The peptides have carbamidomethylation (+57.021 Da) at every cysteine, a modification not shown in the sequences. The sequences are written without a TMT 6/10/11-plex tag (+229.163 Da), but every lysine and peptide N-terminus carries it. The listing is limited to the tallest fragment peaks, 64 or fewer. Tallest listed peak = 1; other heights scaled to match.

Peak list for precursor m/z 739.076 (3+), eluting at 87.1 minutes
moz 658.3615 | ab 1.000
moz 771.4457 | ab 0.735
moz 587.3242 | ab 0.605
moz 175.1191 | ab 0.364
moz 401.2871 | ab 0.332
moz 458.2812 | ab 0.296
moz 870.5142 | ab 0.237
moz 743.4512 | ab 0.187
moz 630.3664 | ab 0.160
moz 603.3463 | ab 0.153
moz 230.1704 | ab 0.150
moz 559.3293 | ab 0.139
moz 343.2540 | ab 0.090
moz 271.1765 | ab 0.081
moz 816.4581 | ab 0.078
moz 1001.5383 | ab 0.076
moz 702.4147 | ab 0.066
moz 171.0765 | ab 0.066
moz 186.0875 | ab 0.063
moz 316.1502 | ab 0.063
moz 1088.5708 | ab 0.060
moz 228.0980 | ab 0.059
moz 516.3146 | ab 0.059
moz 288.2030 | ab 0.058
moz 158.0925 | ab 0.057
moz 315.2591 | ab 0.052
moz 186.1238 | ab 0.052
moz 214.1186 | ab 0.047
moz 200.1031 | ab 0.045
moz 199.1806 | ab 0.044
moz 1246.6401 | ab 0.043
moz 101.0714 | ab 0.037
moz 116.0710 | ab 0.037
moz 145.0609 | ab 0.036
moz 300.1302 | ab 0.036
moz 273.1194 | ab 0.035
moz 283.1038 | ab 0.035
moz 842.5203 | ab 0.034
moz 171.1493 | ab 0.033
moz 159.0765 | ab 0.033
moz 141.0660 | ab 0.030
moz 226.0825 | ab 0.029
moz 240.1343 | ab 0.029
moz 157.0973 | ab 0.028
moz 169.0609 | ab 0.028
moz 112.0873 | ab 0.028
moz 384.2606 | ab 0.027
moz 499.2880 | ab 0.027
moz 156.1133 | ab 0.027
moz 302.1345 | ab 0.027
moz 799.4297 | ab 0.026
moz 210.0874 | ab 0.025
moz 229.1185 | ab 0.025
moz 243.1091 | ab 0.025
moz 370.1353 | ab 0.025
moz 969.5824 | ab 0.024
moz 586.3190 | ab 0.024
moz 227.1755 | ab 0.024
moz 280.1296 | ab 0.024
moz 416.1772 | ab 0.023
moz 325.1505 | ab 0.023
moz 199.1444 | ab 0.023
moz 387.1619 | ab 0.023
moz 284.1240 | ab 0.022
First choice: LDEALVVGTSGQNVSDLLR - high, 99%
Calculated mass: 2214.2059 Da | Explained intensity: 93% | Bond coverage: 16 of 18 | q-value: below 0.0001 | Order not shown by the fragments: G8-T9, G11-Q12
Assignments: immonium Q at 101.0714, immonium R-NH3 at 112.0873, int GT-H2O at 141.0660, int SG at 145.0609, int VG at 157.0973, y1-NH3 at 158.0925, int GT at 159.0765, int VV-CO at 171.1493, y1 at 175.1191, int GQ at 186.0875, int NV-CO at 186.1238, int VV at 199.1444, int LL-CO at 199.1806, int NV at 214.1186, int LL at 227.1755, int DL at 229.1185, whole tag at 230.1704, int QN at 243.1091, y2-NH3 at 271.1765, int SGQ at 273.1194, int VSD-H2O at 284.1240, y2 at 288.2030, int GQN at 300.1302, int VSD at 302.1345, a1 at 315.2591, int SDL at 316.1502, b1 at 343.2540, y3-NH3 at 384.2606, int SGQN at 387.1619, y3 at 401.2871, int NVSD at 416.1772, b2 at 458.2812, y4-NH3 at 499.2880, y4 at 516.3146, a3 at 559.3293, y5-NH3 at 586.3190, b3 at 587.3242, y5 at 603.3463, a4 at 630.3664, b4 at 658.3615, y6 at 702.4147, a5 at 743.4512, b5 at 771.4457, y7-NH3 at 799.4297, y7 at 816.4581, a6 at 842.5203, b6 at 870.5142, b7 at 969.5824, y9 at 1001.5383, y10 at 1088.5708, y12 at 1246.6401

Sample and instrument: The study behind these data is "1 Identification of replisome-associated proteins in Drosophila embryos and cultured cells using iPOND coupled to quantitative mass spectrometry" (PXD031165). The sample comes from Drosophila melanogaster. Sample conditions: material: whole embryos; time: 3-5 h after egg laying (post-MZT); extract: iPOND streptavidin pull-down of EdU-labelled nascent chromatin; multiplexed conditions: EdU pulse and thymidine chase replicates. The sample was digested using trypsin. The method of fragmentation was HCD.